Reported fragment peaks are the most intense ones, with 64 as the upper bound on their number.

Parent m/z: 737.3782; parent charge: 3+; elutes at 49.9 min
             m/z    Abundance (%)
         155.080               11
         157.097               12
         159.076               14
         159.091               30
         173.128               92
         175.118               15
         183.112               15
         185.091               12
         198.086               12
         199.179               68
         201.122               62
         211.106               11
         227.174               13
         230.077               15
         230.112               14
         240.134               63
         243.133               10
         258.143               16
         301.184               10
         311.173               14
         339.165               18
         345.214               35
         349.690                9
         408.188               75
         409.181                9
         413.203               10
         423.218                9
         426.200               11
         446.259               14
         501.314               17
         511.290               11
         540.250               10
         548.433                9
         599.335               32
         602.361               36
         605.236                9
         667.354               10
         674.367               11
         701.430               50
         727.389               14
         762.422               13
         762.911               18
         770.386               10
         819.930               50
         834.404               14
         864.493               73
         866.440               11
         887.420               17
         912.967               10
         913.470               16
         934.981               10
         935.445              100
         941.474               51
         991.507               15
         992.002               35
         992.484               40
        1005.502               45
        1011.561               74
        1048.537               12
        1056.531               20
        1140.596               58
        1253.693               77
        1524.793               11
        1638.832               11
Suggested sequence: VTGAGWDNGVLEFYVTRPTK
Confidence: high, 99%
Modifications: none; Monoisotopic mass: 2209.1168 Da; Mass error: -1.8 ppm; Explained intensity: 57%; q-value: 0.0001; Source protein: MIC2-associated protein M2AP (TGGT1_214940, A0A125YM06); Position in protein: 73-92; Species: Toxoplasma gondii; Residues the ladder does not order: V1-T2, N8-V10, P18-K20
Matched peaks: 157.097: int. GV; 159.076: int. TG; 159.091: immonium W; 173.128: a2; 183.112: b2-H2O; 201.122: b2; 230.077: int. DN; 230.112: int. TGA; 240.134: b3-H2O; 243.133: int. LE; 258.143: b3; 311.173: b4-H2O; 345.214: y3; 501.314: y4; 602.361: y5; 701.430: y6; 762.422: y13²⁺; 819.930: y14²⁺; 864.493: y7; 912.967: y15²⁺; 913.470: y15²⁺ isotope; 941.474: y16²⁺; 1005.502: y18²⁺; 1011.561: y8; 1140.596: y9; 1253.693: y10; 1638.832: y14

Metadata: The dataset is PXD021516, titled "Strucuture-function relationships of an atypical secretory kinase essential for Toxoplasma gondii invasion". Sampled organism(s): Toxoplasma gondii GT1. Digestion enzyme: trypsin. Data were collected on Q Exactive Plus.